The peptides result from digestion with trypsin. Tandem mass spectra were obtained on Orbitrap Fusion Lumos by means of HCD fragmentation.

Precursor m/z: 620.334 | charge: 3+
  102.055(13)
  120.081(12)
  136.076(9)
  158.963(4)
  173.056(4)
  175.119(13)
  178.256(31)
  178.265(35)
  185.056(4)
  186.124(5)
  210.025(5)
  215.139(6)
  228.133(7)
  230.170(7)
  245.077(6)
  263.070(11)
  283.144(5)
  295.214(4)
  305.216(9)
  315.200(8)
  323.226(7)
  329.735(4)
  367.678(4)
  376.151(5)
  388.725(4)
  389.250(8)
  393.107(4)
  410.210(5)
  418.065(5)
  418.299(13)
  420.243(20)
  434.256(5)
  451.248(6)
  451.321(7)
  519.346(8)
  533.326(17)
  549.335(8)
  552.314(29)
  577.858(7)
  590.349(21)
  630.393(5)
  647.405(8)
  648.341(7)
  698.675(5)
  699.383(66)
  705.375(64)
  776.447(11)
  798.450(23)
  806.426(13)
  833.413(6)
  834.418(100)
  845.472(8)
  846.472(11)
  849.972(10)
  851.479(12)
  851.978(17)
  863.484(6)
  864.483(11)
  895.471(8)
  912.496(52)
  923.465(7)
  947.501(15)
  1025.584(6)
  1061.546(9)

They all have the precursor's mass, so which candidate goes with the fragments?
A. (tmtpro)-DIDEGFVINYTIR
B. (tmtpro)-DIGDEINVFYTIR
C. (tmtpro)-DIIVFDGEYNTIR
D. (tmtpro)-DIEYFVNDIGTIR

B

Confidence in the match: 0.99
Peak annotations: 102.055 -> immonium E, 120.081 -> immonium F, 136.076 -> immonium Y, 173.056 -> internal GD, 175.119 -> y1, 186.124 -> y3-H2O++, 215.139 -> internal TI, 228.133 -> internal IN, 245.077 -> internal DE, 305.216 -> whole tag, 389.250 -> y3, 410.210 -> internal VFY, 420.243 -> b1, 533.326 -> b2, 552.314 -> y4, 590.349 -> b3, 699.383 -> y5, 705.375 -> b4, 798.450 -> y6, 806.426 -> a5, 834.418 -> b5, 895.471 -> y7-NH3, 912.496 -> y7, 947.501 -> b6, 1025.584 -> y8, 1061.546 -> b7